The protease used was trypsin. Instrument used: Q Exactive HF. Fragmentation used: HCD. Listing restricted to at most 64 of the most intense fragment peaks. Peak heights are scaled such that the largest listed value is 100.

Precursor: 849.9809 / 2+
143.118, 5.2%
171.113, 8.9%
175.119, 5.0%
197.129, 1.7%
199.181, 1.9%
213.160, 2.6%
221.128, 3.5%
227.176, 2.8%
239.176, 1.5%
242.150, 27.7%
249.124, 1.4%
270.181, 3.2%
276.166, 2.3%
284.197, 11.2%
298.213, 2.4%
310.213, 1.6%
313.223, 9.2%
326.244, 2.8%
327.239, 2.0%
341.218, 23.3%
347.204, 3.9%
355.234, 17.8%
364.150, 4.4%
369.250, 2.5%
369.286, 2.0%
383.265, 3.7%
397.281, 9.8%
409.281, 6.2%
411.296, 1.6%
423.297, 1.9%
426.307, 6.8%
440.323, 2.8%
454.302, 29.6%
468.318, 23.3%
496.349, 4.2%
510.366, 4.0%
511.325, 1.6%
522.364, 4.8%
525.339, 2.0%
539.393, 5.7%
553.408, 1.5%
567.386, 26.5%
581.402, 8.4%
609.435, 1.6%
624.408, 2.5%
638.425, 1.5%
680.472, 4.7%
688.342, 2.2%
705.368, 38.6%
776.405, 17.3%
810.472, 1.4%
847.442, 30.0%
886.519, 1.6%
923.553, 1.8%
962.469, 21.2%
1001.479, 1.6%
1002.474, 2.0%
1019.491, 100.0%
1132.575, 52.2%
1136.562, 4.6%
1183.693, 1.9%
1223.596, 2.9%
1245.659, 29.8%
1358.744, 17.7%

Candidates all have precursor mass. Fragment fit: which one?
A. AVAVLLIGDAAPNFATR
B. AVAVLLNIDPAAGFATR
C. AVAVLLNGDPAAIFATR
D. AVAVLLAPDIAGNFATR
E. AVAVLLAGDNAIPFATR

A

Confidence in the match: secure
Interpreted peaks: 143.118 a(2) | 171.113 b(2) | 175.119 y(1) | 199.181 internal LL-CO | 213.160 internal VL | 227.176 internal LL | 242.150 b(3) | 270.181 internal VAV | 276.166 y(2) | 284.197 internal AVL | 313.223 a(4) | 326.244 internal VLL | 341.218 b(4) | 347.204 y(3) | 383.265 internal VAVL | 397.281 internal AVLL | 426.307 a(5) | 454.302 b(5) | 539.393 a(6) | 567.386 b(6) | 680.472 b(7) | 688.342 y(6)-NH3 | 705.368 y(6) | 776.405 y(7) | 847.442 y(8) | 923.553 b(10) | 962.469 y(9) | 1001.479 y(10)-H2O | 1019.491 y(10) | 1132.575 y(11) | 1245.659 y(12) | 1358.744 y(13)